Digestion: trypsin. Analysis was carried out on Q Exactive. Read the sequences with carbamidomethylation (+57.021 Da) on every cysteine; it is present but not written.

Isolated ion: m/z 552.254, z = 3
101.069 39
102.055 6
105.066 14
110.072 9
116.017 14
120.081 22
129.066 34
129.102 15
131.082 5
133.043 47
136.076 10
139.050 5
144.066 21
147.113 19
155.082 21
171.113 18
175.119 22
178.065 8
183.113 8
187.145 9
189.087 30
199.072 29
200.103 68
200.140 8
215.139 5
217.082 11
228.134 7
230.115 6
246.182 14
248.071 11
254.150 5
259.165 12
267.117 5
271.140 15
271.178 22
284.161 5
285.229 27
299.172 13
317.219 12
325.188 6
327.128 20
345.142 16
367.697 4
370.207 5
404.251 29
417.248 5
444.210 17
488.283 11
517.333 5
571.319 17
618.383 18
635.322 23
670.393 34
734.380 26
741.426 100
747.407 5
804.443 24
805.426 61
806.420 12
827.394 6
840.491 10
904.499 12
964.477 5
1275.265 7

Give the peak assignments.
m/z 147.113: y1+ +K
m/z 246.182: y2+ +V
m/z 317.219: y3+ +A
m/z 404.251: y4+ +S
m/z 517.333: y5+ +L
m/z 618.383: y6+ +T
m/z 804.443: y8+ +GE
m/z 964.477: y9+ +C
m/z 217.082: b2+ +DT
m/z 345.142: b3+ +Q
m/z 444.210: b4+ +V
m/z 129.102: y1-H2O+
m/z 199.072: b2-H2O+
m/z 327.128: b3-H2O+
m/z 189.087: a2+
m/z 102.055: E immonium
m/z 133.043: C(cam) immonium

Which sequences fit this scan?
DTQVSCCGETLSAVK
Probability correct: 99%
Probably mixed in: AGAVAVM(ox)ALER/2 at m/z 552.30, with b2+ 129.066, y1+ 175.119, b3+ 200.103, b4+ 299.172, b5+ 370.207, y3+ 417.248, y4+ 488.283, y5+ 635.322, y7+ 805.426, y8+ 904.499